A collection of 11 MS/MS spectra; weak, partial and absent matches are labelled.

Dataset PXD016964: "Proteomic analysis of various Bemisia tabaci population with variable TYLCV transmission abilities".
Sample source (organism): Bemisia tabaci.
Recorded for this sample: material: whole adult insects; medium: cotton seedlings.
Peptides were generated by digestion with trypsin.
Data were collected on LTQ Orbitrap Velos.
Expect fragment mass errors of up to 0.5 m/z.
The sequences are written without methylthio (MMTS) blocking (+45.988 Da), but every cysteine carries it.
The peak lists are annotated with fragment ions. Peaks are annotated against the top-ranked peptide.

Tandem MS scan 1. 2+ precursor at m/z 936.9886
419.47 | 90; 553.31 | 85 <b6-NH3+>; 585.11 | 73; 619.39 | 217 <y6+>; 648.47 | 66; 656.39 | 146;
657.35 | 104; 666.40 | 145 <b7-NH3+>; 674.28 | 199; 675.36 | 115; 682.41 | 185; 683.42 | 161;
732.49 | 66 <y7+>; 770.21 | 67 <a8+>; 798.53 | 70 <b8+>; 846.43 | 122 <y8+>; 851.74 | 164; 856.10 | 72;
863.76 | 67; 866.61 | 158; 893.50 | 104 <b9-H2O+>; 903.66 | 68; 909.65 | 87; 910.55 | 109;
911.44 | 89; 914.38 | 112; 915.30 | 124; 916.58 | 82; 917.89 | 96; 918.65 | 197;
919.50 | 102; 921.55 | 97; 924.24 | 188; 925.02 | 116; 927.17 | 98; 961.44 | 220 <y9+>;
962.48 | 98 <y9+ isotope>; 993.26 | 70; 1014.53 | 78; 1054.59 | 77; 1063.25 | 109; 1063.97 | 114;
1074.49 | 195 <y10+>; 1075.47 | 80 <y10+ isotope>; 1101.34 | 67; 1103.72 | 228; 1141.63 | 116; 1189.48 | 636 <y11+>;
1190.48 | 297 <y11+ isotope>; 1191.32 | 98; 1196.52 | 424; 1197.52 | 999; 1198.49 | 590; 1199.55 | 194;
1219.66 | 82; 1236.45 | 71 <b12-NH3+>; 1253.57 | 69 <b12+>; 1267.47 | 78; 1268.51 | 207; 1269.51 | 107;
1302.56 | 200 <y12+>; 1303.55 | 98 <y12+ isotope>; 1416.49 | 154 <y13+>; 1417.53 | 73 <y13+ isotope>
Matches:
1. GLGDLNIDLDNLSLSNAK via the M+1 peak - confident, 99%
Mods: none

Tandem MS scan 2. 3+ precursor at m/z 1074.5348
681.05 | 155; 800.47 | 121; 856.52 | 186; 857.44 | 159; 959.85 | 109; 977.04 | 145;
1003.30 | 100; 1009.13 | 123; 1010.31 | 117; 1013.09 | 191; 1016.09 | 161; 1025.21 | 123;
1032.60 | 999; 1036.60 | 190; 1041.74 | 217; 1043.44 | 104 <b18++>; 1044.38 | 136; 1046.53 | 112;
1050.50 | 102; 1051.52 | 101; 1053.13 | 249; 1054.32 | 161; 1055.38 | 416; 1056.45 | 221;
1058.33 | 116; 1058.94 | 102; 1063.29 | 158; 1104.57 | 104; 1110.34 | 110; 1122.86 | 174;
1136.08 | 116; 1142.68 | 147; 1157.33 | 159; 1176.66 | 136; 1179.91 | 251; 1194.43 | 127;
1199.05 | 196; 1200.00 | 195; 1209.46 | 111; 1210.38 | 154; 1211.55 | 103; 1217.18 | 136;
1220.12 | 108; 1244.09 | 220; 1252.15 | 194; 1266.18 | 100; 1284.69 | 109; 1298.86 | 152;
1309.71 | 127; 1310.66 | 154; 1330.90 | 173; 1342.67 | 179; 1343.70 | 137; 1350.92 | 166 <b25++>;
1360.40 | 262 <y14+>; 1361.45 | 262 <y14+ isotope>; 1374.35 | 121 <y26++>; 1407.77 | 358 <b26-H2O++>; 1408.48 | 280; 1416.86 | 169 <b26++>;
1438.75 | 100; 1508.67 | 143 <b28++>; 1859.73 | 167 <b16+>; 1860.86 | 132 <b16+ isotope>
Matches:
1. VM(+15.99)ILPSVTDEQIQELFPEGAVDSVSMPSGK via the M+2 peak - possible, 55%

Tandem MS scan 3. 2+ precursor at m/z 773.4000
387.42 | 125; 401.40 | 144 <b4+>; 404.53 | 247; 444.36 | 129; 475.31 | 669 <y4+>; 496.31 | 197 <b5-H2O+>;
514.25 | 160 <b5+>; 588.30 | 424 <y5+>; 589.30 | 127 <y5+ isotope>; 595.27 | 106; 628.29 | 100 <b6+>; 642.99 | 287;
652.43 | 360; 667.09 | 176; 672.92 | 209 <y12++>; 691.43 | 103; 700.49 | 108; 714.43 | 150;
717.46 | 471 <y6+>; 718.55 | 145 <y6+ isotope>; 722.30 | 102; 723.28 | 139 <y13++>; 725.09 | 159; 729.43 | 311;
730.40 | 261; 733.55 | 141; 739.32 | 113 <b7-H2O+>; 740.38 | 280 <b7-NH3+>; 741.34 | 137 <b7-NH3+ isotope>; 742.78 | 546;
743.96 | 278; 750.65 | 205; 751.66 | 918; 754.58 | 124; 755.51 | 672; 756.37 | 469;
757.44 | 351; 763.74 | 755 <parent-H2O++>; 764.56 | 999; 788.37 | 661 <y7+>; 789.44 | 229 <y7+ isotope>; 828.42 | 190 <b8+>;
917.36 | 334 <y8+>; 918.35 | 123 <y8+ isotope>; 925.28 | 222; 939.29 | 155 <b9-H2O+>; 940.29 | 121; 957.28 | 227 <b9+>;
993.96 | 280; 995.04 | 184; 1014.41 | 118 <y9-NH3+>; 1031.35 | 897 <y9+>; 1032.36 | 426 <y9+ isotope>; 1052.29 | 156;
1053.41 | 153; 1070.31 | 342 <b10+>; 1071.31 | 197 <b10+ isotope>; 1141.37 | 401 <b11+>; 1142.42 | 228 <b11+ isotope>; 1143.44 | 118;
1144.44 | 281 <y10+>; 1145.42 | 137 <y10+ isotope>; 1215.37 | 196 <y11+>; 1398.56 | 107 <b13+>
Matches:
1. VTEALNEAEIAQEK via the M+1 peak - confident, 99%
Mods: none

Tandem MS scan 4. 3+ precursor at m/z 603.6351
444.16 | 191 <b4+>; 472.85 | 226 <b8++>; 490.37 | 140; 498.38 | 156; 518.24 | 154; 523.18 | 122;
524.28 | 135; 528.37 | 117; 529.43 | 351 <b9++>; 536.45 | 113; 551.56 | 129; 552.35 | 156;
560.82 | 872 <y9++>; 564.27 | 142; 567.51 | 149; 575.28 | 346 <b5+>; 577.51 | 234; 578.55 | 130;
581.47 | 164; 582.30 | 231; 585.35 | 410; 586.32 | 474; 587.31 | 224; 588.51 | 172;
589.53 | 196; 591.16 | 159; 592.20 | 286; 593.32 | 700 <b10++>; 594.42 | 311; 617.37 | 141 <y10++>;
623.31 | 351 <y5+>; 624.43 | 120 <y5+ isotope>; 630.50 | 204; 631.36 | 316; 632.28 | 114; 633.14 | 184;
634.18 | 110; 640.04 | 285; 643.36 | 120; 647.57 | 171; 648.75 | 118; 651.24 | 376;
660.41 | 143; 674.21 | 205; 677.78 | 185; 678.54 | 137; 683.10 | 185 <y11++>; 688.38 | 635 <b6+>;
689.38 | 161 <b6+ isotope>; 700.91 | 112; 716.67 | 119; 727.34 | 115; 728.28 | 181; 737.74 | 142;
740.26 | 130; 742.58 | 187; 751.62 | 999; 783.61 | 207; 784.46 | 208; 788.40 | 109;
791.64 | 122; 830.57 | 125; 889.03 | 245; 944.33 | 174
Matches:
1. AMLQMIQQLQGDFER via the M+1 peak - likely, 75%

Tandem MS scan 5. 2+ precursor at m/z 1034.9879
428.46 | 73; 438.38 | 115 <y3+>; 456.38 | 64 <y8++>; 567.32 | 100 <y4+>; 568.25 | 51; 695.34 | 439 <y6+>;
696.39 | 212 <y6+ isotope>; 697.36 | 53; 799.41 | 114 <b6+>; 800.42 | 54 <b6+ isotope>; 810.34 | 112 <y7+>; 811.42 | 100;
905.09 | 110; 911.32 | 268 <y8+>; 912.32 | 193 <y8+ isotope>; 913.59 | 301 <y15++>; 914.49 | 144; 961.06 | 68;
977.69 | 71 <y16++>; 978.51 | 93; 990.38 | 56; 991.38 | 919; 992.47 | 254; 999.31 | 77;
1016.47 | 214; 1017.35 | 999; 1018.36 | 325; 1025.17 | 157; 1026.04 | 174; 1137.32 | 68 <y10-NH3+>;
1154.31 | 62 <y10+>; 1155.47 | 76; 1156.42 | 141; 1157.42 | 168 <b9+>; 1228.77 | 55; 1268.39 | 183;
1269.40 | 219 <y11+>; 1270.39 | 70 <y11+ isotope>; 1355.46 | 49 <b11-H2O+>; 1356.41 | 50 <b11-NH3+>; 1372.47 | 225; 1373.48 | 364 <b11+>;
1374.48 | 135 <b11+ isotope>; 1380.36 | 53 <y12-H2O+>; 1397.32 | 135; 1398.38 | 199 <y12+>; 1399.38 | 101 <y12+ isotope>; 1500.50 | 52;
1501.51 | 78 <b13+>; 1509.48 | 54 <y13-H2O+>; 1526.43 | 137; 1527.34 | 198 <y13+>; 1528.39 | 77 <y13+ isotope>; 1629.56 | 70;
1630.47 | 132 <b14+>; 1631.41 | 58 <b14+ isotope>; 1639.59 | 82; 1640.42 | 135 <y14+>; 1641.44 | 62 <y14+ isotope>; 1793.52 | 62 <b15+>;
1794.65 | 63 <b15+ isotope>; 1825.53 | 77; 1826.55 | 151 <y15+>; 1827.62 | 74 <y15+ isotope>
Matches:
1. IKWLEEN(+0.98)QDTDGAEYQK via the M+1 peak - possible, 55%
2. IKWLEENQDTDGAEYQK via the M+2 peak - unlikely, 30%
The extra dalton could be deamidation or an isotope peak.

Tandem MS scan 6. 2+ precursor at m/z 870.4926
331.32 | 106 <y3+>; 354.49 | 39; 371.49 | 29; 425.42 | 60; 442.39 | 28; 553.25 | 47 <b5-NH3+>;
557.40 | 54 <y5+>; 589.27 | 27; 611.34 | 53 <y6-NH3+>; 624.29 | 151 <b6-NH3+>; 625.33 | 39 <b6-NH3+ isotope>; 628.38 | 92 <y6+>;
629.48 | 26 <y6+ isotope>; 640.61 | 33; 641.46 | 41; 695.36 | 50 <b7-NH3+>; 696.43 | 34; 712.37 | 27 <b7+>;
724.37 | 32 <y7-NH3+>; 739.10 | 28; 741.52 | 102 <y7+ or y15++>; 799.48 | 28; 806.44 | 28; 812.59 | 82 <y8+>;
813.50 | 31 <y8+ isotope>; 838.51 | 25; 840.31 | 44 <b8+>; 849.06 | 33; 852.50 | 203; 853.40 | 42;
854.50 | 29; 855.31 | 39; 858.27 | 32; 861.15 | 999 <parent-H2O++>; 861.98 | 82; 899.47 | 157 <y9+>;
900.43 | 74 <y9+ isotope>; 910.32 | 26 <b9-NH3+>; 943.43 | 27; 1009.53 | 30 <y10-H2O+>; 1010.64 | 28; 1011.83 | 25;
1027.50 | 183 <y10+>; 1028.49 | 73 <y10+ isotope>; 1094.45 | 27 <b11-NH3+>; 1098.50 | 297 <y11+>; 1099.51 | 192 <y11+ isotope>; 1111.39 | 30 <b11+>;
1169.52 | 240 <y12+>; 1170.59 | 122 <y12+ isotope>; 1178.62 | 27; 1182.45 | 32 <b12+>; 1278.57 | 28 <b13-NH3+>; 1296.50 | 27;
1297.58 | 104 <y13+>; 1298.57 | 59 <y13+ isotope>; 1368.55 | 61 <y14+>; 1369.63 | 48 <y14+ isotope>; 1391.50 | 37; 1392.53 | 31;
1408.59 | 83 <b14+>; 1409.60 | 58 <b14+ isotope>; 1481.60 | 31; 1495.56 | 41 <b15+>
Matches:
1. QELAQAAQSAIALLSPK via the M+1 peak - confident, 99%
Mods: none

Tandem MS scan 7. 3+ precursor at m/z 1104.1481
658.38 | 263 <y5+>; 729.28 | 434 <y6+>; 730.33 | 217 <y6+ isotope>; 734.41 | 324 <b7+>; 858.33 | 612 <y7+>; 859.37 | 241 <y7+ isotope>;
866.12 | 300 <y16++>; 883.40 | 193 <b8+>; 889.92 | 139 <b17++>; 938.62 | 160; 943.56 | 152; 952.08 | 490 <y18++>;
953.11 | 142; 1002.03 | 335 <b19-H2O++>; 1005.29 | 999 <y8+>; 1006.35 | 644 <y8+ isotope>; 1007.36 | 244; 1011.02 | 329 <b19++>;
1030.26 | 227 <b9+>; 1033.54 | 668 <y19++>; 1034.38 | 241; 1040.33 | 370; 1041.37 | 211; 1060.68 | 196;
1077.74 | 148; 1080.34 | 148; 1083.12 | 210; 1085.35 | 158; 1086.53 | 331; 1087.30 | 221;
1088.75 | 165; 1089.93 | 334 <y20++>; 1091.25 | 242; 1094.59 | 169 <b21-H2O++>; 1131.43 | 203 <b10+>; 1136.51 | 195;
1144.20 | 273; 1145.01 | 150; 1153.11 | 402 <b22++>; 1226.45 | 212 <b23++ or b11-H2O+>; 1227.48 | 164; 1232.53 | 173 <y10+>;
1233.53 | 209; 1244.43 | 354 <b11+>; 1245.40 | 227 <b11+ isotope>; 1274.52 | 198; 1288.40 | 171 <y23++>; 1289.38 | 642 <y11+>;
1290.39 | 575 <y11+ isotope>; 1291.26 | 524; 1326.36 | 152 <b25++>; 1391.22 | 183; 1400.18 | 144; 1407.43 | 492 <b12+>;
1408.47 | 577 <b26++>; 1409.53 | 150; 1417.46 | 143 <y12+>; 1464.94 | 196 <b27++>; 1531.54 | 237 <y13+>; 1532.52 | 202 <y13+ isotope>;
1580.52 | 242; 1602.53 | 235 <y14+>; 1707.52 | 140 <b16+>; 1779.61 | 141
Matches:
1. YKGNDGVCFTLYGDGAANQGQVFEAYNM(+15.99)SK via the M+1 peak - confident, 99%
Mods: oxidation on M28

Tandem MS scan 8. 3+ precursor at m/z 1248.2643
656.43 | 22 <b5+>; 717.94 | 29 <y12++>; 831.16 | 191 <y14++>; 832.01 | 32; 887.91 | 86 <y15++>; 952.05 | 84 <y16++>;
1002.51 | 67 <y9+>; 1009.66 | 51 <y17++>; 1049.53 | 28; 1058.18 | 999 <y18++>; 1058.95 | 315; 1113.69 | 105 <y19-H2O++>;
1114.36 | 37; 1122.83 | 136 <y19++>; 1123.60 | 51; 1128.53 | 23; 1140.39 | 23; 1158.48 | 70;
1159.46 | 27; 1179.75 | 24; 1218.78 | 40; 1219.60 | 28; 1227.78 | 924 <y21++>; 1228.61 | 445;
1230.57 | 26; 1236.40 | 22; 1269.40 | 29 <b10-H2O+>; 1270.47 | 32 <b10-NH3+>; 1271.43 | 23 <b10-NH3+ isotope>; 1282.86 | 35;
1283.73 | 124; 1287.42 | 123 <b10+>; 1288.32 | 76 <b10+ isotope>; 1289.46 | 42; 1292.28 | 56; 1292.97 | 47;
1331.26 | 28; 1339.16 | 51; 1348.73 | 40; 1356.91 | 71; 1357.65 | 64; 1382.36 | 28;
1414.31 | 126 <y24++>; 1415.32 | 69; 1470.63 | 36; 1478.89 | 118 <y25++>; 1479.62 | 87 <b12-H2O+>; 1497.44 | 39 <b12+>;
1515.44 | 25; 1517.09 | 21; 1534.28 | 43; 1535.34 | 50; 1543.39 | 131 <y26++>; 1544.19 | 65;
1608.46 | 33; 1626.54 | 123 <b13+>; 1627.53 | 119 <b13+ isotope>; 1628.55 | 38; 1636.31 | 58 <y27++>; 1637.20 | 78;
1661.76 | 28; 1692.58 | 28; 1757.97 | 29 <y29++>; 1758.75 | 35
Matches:
1. LLDQWEEDEEPLEPDELPEYLRPQPALDFSK via the M+2 peak - confident, 98%
Mods: none

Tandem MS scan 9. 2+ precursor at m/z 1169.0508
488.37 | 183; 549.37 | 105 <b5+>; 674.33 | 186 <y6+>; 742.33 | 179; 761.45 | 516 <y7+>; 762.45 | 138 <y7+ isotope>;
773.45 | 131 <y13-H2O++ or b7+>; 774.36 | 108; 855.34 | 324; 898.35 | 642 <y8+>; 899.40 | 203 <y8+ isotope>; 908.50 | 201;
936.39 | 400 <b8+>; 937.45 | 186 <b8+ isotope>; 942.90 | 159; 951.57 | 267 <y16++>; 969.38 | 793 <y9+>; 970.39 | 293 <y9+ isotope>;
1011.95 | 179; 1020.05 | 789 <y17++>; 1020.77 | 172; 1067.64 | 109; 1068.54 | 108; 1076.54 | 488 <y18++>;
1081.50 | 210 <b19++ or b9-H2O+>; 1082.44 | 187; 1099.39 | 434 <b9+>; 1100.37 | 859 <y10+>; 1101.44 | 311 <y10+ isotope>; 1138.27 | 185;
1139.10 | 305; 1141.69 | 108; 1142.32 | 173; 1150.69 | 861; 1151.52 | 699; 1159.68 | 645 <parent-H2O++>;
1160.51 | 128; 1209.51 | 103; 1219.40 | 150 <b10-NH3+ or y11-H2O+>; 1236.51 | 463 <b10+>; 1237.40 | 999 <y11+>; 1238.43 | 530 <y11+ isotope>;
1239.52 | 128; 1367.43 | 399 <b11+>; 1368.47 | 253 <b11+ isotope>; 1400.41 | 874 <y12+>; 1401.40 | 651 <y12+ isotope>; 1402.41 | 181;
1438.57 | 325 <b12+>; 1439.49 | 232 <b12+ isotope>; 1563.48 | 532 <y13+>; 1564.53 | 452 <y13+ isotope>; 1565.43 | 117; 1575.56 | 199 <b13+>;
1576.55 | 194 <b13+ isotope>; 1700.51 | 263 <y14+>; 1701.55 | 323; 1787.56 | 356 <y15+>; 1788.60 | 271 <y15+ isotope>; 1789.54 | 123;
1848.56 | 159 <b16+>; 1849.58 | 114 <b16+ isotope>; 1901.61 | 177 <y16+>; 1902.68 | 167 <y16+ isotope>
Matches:
1. ALLHNSHYYHMAHSGELAER via the M+1 peak - confident, 99%
Mods: none

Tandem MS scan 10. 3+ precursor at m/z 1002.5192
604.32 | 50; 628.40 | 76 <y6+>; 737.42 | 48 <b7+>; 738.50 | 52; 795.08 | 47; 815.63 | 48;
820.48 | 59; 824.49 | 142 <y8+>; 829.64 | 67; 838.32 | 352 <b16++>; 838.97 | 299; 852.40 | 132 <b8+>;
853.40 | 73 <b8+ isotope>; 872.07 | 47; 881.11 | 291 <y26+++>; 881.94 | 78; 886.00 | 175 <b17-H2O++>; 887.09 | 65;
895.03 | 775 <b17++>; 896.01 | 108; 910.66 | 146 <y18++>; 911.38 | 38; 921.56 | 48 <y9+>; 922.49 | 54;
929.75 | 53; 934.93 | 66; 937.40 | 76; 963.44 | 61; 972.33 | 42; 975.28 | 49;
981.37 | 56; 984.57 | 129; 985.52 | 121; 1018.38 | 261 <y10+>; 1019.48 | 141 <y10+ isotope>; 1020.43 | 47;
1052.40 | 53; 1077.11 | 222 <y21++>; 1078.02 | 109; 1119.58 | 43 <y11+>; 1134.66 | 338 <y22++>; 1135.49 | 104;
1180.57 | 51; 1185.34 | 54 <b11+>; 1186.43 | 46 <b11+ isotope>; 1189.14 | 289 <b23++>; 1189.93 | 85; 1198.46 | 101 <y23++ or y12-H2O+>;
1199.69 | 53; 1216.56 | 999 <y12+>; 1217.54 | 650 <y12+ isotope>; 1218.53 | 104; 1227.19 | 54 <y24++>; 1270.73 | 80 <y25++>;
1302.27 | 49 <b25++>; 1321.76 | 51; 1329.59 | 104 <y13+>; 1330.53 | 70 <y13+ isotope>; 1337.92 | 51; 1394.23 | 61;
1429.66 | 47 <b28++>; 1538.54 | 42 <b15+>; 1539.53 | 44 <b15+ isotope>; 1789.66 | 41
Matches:
1. VTYTSGKN(+0.98)GFEPQGAHLPTPPPVPEAIAK via the M+1 peak - probable, 90%
Mods: deamidation on N8

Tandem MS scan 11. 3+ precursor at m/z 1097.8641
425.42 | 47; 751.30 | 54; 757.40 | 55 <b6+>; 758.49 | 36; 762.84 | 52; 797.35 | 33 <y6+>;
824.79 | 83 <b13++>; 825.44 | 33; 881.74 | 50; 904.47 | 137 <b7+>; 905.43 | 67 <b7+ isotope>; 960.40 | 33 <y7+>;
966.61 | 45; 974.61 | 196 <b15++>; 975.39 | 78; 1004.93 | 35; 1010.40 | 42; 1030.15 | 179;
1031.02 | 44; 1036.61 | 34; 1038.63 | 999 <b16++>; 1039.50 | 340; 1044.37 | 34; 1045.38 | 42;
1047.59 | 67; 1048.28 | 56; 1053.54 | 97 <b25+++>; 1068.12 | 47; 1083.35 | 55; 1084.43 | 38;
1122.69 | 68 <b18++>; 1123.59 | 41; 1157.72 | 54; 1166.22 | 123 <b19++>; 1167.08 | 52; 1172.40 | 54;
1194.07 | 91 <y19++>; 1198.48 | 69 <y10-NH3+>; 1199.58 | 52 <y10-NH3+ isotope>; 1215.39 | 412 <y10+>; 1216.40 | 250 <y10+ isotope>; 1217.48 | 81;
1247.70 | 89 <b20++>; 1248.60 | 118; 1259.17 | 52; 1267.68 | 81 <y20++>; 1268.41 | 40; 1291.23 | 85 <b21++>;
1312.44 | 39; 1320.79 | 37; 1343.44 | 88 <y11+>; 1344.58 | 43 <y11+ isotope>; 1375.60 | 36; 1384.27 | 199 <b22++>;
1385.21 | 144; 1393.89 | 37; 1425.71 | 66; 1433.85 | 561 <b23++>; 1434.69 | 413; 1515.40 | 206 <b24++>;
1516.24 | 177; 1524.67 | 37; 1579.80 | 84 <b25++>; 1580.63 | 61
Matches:
1. KEISLWFPEKEIFNWQPASYSWVYEN via the M+1 peak - confident, 99%
Mods: none